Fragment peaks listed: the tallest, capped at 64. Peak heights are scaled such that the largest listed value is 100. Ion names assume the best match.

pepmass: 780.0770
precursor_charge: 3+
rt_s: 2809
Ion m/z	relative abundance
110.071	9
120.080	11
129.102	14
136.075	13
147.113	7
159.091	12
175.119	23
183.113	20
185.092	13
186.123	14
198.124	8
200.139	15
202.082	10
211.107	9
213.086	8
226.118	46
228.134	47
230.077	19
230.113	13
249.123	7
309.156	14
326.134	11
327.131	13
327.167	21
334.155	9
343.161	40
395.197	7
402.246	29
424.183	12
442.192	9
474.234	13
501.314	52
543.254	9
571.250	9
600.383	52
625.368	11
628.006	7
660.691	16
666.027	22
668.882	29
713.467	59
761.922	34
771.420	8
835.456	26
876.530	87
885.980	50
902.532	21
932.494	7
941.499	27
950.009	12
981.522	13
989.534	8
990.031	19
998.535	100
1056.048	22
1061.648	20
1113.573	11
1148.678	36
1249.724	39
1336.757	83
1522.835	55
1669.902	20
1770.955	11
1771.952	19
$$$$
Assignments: {"y1 +R": 175.119, "y3 +QV": 402.246, "y4 +V": 501.314, "y5 +V": 600.383, "y6 +L": 713.467, "y7 +Y": 876.530, "y8 +K(cam)": 1061.648, "y9 +S": 1148.678, "y10 +T": 1249.724, "y10²⁺": 625.368, "y11 +S": 1336.757, "y11²⁺": 668.882, "y12 +W": 1522.835, "y12²⁺": 761.922, "y13 +F": 1669.902, "y13²⁺": 835.456, "y14 +T": 1770.955, "y14²⁺": 885.980, "y15²⁺ +Q": 950.009, "y16²⁺ +P": 998.535, "y16³⁺": 666.027, "y17²⁺ +D": 1056.048, "b2 +IN": 228.134, "b3 +D": 343.161, "y15-NH3²⁺": 941.499, "y16-H2O²⁺": 989.534, "y16-NH3²⁺": 990.031, "b2-NH3": 211.107, "b3-NH3": 326.134, "a2": 200.139, "int(DP-CO)": 185.092, "int(PQ-CO)": 198.124, "int(ND-CO)": 202.082, "int(DP)": 213.086, "int(PQ)": 226.118, "int(ND)": 230.077, "int(QT)": 230.113, "int(TF)": 249.123, "int(PQT-H2O)": 309.156, "int(NDP)": 327.131, "int(PQT)": 327.167, "int(FW)": 334.155, "int(DPQT)": 442.192, "int(PQTF)": 474.234, "imm. F": 120.080, "imm. Y": 136.075, "imm. W": 159.091, "y14 iso1": 1771.952}
Candidate: INDPQTFWSTSK(cam)YLVVQVR
Estimated confidence: 90%
Chemical formula: C107H164N28O31
Monoisotopic mass: 2337.2117 Da
Cleavages seen: 16 of 18
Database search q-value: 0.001
Neutral mass: 2337.209 Da

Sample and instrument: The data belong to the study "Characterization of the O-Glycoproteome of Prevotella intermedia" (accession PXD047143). Sample organism: Prevotella intermedia ATCC 25611 = DSM 20706. Experimental condition: strain: ATCC 25611. Digestion enzyme: trypsin. Acquisition instrument: Orbitrap Fusion Lumos.